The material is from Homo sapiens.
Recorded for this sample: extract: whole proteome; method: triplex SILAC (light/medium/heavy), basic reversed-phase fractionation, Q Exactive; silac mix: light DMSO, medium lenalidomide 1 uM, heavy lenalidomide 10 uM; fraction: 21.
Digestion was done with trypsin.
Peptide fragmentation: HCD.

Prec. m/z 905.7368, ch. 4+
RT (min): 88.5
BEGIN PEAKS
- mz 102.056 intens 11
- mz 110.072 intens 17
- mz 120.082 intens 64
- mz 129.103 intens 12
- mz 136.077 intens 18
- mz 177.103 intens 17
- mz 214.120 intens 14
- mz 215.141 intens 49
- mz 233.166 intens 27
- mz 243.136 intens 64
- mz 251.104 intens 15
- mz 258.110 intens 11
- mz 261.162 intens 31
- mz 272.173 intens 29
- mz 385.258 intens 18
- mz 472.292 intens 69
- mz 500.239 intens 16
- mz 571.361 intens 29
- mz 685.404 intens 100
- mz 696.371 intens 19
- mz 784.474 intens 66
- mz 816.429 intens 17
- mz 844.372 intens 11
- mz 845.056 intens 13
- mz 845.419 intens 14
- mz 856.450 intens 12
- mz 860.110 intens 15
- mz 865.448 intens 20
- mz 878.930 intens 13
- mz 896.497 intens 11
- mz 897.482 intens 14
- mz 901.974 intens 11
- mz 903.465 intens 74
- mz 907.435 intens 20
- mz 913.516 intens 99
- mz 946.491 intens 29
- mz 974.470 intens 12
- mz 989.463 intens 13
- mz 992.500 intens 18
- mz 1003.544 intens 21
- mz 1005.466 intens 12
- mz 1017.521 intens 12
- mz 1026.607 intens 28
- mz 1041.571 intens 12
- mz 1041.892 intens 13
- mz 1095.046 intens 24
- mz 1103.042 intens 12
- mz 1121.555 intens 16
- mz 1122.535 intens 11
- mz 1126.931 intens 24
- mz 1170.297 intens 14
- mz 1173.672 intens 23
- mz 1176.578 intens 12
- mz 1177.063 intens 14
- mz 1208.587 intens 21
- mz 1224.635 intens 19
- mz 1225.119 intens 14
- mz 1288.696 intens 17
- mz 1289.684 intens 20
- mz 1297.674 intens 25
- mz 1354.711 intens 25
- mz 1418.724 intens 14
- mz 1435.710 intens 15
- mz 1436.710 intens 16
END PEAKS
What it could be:
* IEEQLTLEKLHEWTKPENLDFIEVNVSLPR [0.90]
Chemical formula: C164H259N41O51
Error: +6.8 ppm
Cleavages seen: 12 of 29
From protein: Leukocyte elastase inhibitor (SERPINB1, P30740)
Protein positions: 246-275
Taxon: Homo sapiens
Neutral mass: 3618.918 Da
Residues whose order the peaks leave open: I1-E2, E3-Q4, L5-L19, P29-R30
Identified fragments: {"272.17": "y2", "385.26": "y3", "472.29": "y4", "571.36": "y5", "685.40": "y6", "784.47": "y7", "913.52": "y8", "1026.61": "y9", "1173.67": "y10", "1288.70": "y11", "243.14": "b2", "500.24": "b4", "816.43": "b20+++", "1297.67": "b21++", "865.45": "b21+++", "1418.72": "b23++", "896.50": "y8-NH3", "215.14": "a2", "214.12": "int(VN)", "233.17": "int(FI-CO)", "258.11": "int(EQ)", "261.16": "int(FI)", "102.06": "immonium E", "110.07": "immonium H", "120.08": "immonium F"}